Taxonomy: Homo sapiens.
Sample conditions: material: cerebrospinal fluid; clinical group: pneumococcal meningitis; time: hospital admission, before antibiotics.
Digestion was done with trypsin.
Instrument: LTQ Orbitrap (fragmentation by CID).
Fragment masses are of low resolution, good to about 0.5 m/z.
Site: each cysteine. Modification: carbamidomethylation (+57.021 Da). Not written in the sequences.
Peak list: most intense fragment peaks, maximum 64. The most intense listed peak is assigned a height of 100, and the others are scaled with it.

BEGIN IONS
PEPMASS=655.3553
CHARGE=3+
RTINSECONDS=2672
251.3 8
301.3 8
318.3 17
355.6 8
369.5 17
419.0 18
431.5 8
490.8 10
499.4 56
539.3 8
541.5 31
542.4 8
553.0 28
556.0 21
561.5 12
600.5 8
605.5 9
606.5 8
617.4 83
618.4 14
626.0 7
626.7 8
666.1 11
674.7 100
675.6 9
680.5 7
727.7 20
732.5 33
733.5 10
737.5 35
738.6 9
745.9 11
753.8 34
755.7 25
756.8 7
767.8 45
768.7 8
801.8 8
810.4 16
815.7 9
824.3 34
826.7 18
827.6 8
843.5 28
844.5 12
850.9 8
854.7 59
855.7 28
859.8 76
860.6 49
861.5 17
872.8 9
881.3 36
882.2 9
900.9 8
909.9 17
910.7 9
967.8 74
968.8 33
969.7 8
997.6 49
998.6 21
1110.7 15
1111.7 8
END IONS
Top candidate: RVVSVLTVLHQDWLNGK
Match probability: 99%
Runners-up: none
PTMs: none; Molecular formula: C89H146N26O24; Theoretical neutral mass: 1963.1003 Da; Mass error: -28.6 ppm; Share of listed intensity explained: 72%; Bonds covered: 12 of 16; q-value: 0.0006; Termini: one end was not made by the enzyme
Fragment matches:
m/z 674.7: b12++
m/z 617.4: y5 or b11++
m/z 967.8: b9
m/z 854.7: b8
m/z 499.4: y8++
m/z 860.6: y7
m/z 997.6: y8
m/z 767.8: b13++
m/z 881.3: b15++
m/z 737.5: b7-H2O
m/z 824.3: b14++
m/z 732.5: y6
m/z 968.8: b9 13C
m/z 541.5: b5
m/z 553.0: b10++
m/z 843.5: y7-NH3
m/z 855.7: b8 13C
m/z 755.7: b7
m/z 998.6: y8 13C
m/z 556.0: y9++
m/z 419.0: b8-H2O++
m/z 861.5: y7 13C
m/z 318.3: y3
m/z 909.9: b16++
m/z 1110.7: y9
m/z 844.5: y7-NH3 13C
m/z 733.5: y6 13C
m/z 605.5: y10++
m/z 542.4: b5 13C
m/z 301.3: y3-NH3
m/z 431.5: y4
m/z 1111.7: y9 13C
m/z 355.6: b3
m/z 756.8: b7 13C